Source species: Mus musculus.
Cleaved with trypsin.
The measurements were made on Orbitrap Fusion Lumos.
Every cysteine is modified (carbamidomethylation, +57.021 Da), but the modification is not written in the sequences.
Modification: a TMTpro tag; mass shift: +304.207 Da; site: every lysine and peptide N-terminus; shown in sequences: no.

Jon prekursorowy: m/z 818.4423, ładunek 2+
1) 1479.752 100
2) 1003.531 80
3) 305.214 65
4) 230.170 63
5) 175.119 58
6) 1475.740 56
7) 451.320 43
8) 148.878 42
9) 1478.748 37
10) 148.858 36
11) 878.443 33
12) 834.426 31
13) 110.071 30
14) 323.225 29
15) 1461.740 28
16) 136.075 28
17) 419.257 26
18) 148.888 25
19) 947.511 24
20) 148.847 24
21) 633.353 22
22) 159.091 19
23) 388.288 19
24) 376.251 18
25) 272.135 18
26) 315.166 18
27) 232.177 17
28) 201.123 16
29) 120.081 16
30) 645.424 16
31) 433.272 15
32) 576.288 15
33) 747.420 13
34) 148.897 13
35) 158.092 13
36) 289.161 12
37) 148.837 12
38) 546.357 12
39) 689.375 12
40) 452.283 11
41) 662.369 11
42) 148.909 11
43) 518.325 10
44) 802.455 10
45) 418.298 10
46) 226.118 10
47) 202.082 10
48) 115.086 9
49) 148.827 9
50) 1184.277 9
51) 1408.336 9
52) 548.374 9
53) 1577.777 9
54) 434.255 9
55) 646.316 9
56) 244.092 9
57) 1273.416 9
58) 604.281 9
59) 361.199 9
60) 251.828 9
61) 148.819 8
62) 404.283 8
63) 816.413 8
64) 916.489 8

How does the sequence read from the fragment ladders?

Converting the precursor at m/z 818.4423 (2+) to neutral mass gives 1634.870 Da.

For the y series, read from the C-terminus and start from water plus a proton (19.018):
y1 175.119: +156.101 = R
y2 289.161: +114.042 = N
y4 576.288: +287.127 = a mass that would fit M + R, or T + W
y5 689.375: +113.087 = L/I
y6 802.455: +113.080 = L/I
y8 1003.531: +201.076 = a mass that would fit N + S
Mass difference, last y ion to MH+: 632.35 = a stretch that the mass alone does not identify

For the b series, read from the N-terminus and start from a proton (1.007):
b1 419.257: +418.250 = N with the terminal +304.21
b2 518.325: +99.068 = V
b3 633.353: +115.028 = D
b5 834.426: +201.073 = a mass that would fit N + S
b6 947.511: +113.085 = L/I

That gives NVD[gap 201.073]LL[gap 287.127]NR; these steps do not settle the rest. L is written for L/I.

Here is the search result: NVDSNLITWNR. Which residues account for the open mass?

Gap 201.073 -> SN (201.075)
Gap 287.127 -> TW (287.127)
Peptide mass: 1634.870 Da (calculated).

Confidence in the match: 0.99
Annotation:
158.09	y(1)-NH3
159.09	imm. W
175.12	y(1)
272.14	y(2)-NH3
289.16	y(2)
305.21	whole tag
315.17	internal SNL
419.26	b(1)
518.33	b(2)
576.29	y(4)
633.35	b(3)
689.38	y(5)
802.46	y(6)
816.41	b(5)-H2O
834.43	b(5)
947.51	b(6)
1003.53	y(8)